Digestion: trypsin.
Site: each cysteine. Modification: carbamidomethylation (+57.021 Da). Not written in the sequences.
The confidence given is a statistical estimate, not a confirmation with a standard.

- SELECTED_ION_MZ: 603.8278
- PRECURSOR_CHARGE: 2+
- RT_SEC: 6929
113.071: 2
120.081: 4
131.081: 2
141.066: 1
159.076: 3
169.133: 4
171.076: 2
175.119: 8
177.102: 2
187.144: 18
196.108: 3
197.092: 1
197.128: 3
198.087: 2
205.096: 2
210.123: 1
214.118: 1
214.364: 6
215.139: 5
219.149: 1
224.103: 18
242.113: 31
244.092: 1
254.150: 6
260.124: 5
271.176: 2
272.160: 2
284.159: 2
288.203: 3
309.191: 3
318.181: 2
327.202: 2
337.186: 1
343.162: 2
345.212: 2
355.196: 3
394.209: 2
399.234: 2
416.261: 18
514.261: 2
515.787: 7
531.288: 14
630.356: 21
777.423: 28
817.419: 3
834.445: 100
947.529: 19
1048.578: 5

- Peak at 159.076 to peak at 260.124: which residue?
  With a residue mass of 101.048, threonine (T) matches the gap of 101.048.

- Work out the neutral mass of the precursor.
  Using (m/z − 1.00728) × 2, the mass is 1205.641 Da.

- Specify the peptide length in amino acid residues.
  11 residues in total.

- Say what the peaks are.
  y1 = 175.119, y2 = 288.203, y3 = 416.261, y4 = 531.288, y5 = 630.356, y6 = 777.423, y7 = 834.445, y8 = 947.529, y9 = 1048.578, b2 = 159.076, b3 = 260.124, y2-NH3 = 271.176, y3-NH3 = 399.234, y4-NH3 = 514.261, y7-NH3 = 817.419, y9-H2O++ = 515.787, b2-H2O = 141.066, b3-H2O = 242.113, b4-H2O = 355.196, a2 = 131.081, int(GF-CO) = 177.102, int(TL-CO) = 187.144, int(TL-H2O) = 197.128, int(GF) = 205.096, int(TL) = 215.139, int(DQ) = 244.092, int(TLG-H2O) = 254.150, int(TLG) = 272.160, int(LGF) = 318.181, int(VDQ) = 343.162, imm F = 120.081

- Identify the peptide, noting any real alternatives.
  ASTLGFVDQLR [very high]

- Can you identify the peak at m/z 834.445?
  You are looking at y7 at m/z 834.445, which corresponds to the last 7 residues (GFVDQLR), charge 1+.